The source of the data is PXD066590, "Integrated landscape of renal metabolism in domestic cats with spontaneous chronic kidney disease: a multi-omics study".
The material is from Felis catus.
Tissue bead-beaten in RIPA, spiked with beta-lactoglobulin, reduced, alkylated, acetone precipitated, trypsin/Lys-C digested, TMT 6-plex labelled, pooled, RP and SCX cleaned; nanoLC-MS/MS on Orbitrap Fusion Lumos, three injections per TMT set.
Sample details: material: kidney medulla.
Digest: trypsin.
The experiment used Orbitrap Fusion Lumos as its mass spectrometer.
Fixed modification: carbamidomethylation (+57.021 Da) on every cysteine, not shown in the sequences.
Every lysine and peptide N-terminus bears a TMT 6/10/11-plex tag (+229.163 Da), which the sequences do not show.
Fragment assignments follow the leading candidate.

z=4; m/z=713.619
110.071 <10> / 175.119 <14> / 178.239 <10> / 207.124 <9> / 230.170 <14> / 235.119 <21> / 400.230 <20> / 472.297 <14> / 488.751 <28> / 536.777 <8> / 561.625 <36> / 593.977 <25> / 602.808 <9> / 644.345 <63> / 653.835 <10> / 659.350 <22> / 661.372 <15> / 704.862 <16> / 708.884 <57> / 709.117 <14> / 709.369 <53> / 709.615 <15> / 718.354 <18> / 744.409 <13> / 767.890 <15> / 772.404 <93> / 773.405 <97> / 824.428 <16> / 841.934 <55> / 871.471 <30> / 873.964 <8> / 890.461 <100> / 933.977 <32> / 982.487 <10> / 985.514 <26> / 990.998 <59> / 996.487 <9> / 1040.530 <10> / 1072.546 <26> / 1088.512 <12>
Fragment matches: 110.071: imm H; 175.119: y1; 207.124: int. PH-CO; 230.170: whole tag; 235.119: int. PH; 400.230: y3; 472.297: b2; 488.751: y7^2+; 561.625: y13^3+; 593.977: y14^3+; 602.808: y9^2+; 644.345: b4; 653.835: b10^2+; 659.350: y10^2+; 708.884: y11^2+; 709.117: p-H2O^4+; 709.369: p-NH3^4+; 709.615: p-NH3^4+ isotope; 718.354: b11^2+; 744.409: a5; 767.890: b12^2+; 772.404: b5; 773.405: y12^2+; 824.428: b13^2+; 841.934: y13^2+; 871.471: b6; 873.964: b14^2+; 890.461: y14^2+; 933.977: y15^2+; 982.487: y16-NH3^2+; 985.514: b7; 990.998: y16^2+; 1040.530: y17^2+; 1072.546: b8; 1088.512: y8-NH3
Suggested sequence: LEGDQVNSPHEVLVEYQERPQR
Confidence in the match: near certain
Modifications: only the fixed ones
Elemental formula: C120[13C]4H196N35[15N]O41
Calculated mass: 2850.4463 Da
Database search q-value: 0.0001
Protein's organism: Felis catus
Measured neutral mass: 2850.447 Da